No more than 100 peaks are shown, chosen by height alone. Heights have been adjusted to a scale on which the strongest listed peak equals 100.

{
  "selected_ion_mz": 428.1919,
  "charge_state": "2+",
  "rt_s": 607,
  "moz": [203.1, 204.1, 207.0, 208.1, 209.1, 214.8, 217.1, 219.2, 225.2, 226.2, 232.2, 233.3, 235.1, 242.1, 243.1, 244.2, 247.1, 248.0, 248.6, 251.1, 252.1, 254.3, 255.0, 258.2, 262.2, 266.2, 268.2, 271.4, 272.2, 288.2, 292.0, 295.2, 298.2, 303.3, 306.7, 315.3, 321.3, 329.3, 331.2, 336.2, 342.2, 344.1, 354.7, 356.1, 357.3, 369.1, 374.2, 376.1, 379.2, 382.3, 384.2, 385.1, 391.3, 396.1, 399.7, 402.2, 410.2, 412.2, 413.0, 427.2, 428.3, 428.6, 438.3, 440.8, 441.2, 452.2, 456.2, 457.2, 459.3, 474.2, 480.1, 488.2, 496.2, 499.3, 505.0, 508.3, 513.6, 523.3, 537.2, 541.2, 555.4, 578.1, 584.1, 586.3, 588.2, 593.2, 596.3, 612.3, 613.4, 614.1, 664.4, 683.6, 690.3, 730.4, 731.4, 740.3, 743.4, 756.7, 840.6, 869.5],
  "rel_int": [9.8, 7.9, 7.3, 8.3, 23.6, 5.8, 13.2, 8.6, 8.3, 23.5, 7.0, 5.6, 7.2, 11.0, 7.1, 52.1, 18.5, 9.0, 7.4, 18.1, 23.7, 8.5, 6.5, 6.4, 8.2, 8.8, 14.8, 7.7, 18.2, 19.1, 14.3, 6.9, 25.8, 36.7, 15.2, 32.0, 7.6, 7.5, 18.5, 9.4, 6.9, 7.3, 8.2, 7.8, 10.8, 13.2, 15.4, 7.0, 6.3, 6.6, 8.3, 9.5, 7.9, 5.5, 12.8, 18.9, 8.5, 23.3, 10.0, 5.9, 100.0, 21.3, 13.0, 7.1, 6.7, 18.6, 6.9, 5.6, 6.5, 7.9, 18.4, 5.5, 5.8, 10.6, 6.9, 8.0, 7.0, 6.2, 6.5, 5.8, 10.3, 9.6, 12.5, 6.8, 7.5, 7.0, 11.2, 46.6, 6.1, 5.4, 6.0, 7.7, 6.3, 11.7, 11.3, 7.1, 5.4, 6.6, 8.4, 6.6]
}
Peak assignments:
  315.3 y3+
  452.2 y4+
  612.3 y5+
  541.2 b5+
  226.2 y2-H2O+ or b3-H2O+
  244.2 y2+ or b3+
  306.7 y5++ or b6++
  613.4 y5+ M+1
Potential peptides:
- GGEC[Carbamidomethyl]HAPK [probable, 95%]
Molecular formula: C34H54N12O12S | Bond coverage: 3 of 7 | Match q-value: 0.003 | Source protein: E3 ubiquitin-protein ligase RNF25 (RNF25, Q96BH1) | Location: 357-364 | Species: Homo sapiens | Measured neutral mass: 854.369 Da

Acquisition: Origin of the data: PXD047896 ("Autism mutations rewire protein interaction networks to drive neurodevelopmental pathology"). Sampled organism(s): Homo sapiens. Sample conditions: method: Orbitrap Fusion Lumos, label-free. Proteins were cut into peptides with trypsin. Spectra were acquired by HCD fragmentation. Expect fragment mass errors of up to 0.5 m/z.